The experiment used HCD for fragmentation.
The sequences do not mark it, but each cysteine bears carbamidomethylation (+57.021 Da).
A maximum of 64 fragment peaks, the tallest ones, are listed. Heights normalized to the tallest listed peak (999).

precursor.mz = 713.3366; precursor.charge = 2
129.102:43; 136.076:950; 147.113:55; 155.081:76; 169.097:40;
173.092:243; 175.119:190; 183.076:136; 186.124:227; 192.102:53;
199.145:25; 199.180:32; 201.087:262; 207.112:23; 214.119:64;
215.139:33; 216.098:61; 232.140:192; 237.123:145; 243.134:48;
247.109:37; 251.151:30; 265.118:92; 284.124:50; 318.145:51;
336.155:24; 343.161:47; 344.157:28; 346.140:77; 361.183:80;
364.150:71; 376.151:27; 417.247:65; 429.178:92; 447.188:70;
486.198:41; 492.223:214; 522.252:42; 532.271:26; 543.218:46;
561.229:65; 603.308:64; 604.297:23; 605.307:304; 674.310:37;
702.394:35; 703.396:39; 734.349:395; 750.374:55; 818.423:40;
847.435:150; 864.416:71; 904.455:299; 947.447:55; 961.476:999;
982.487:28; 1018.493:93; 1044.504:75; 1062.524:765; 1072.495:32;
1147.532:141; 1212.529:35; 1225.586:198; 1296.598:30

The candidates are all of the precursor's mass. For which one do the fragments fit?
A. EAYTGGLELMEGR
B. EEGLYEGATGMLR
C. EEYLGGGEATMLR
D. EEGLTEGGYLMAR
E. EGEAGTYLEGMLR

Candidate A. Counting the matched b and y ions gives 13 for A, 1 for B, 1 for C, 1 for D and 3 for E.

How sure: 99%
Fragment ions: immonium Y = 136.076 | a2 = 173.092 | y1 = 175.119 | b2-H2O = 183.076 | b2 = 201.087 | internal-LE-CO = 215.139 | internal-TGG = 216.098 | y2 = 232.140 | internal-YT-CO = 237.123 | internal-LE = 243.134 | internal-YT-H2O = 247.109 | internal-YT = 265.118 | a3 = 336.155 | y3-NH3 = 344.157 | b3-H2O = 346.140 | y3 = 361.183 | b3 = 364.150 | b4-H2O = 447.188 | y4 = 492.223 | b6-H2O = 561.229 | y11-H2O++ = 604.297 | y5 = 605.307 | b7-H2O = 674.310 | y6 = 734.349 | y7 = 847.435 | y8 = 904.455 | y9 = 961.476 | y10-H2O = 1044.504 | y10 = 1062.524 | y11 = 1225.586